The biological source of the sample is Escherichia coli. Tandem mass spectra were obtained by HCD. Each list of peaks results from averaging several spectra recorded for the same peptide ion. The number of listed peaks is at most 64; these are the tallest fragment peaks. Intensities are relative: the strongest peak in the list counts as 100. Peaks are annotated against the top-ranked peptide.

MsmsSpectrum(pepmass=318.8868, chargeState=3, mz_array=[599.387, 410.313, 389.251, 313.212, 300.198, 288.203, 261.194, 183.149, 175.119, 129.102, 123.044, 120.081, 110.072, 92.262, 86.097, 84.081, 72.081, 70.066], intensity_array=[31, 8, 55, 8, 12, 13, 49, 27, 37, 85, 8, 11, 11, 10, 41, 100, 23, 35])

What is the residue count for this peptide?
It contains 8 residues.

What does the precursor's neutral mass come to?
Subtract 1.00728 from the m/z and multiply the result by 3: 953.639 Da.

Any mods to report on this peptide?
No modifications to list.

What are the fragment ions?
| m/z | ion |
|---|---|
| 175.119 | y(1) +R |
| 288.203 | y(2) +L |
| 389.251 | y(3) +T |
| 599.387 | y(5) +PI |
| 300.198 | y(5)++ |
| 313.212 | parent-NH3+++ |
| 70.066 | imm P |
| 72.081 | imm V |
| 84.081 | imm K-NH3 |
| 86.097 | imm L/I |

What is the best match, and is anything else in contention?
KVKPITLR (prob. 99%)

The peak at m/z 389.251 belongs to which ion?
Assignment for m/z 389.251: y(3), i.e. the last 3 residues (TLR), charge 1+.

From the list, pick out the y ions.
y1, y2, y3 and y5.

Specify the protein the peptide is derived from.
Proline/betaine transporter (proP, P0C0L7), residues 6 to 13.